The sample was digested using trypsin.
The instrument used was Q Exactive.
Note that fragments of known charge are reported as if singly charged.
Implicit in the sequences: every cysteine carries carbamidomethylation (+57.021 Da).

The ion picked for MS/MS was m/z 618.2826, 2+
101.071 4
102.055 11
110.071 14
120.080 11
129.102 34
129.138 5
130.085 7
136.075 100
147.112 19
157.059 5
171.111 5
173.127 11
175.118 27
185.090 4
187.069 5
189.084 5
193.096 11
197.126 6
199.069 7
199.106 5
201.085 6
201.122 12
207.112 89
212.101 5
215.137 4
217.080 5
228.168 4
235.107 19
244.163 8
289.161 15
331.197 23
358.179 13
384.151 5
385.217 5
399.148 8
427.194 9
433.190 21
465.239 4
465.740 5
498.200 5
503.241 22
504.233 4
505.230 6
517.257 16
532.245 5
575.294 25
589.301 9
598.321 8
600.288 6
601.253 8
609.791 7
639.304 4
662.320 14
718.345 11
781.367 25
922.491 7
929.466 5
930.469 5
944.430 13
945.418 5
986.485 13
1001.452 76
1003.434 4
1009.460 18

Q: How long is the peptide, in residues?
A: A total of 11 residues.

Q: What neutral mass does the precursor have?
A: 1234.551 Da, from (m/z − 1.00728) × 2.

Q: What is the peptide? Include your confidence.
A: AYGYYTGEPSK (0.99)

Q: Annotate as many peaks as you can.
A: imm(E) (102.055), y1-18 (129.102), y1-17 (130.085), imm(Y) (136.075), y1 (147.112), int(PS) (185.090), int(GE) (187.069), a2 (207.112), b2 (235.107), y3 (331.197), int(YGY) (384.151), y5 (517.257), y7 (781.367), y8 (944.430), y9 (1001.452)

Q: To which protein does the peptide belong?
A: Glutathione S-transferase 3, mitochondrial (MGST3, O14880), residues 101 to 111.

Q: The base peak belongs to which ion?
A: For m/z 136.075, the assignment is imm(Y): the immonium ion of tyrosine.